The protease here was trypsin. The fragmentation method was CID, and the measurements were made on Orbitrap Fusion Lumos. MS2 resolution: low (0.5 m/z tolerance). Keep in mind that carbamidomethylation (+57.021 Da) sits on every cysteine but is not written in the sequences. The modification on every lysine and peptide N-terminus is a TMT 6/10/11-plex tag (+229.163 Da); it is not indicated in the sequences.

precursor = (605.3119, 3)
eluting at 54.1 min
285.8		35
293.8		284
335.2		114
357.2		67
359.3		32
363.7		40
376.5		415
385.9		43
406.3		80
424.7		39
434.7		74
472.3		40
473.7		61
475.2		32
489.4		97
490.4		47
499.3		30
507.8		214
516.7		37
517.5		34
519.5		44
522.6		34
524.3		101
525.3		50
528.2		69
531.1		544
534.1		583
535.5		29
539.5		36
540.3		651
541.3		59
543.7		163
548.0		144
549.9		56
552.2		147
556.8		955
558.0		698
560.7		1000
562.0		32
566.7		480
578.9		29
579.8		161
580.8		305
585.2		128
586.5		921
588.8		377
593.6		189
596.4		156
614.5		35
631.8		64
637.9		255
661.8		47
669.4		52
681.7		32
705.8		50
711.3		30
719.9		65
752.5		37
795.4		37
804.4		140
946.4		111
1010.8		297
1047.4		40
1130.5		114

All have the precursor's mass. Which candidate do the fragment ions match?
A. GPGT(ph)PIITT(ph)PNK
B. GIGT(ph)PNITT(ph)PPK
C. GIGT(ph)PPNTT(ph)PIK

Answer: C
Matched b and y ions by option: 5 for A, 6 for B and 10 for C.

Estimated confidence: 0.99
Annotated peaks:
y3 586.5
y1 376.5
y8(2+) 588.8
y3(2+) 293.8
y8-H2O(2+) 579.8
b9-H3PO4 1130.5
b7 946.4
b8(2+) 524.3
y2 489.4
y5-H3PO4(2+) 385.9
b10-H3PO4(2+) 614.5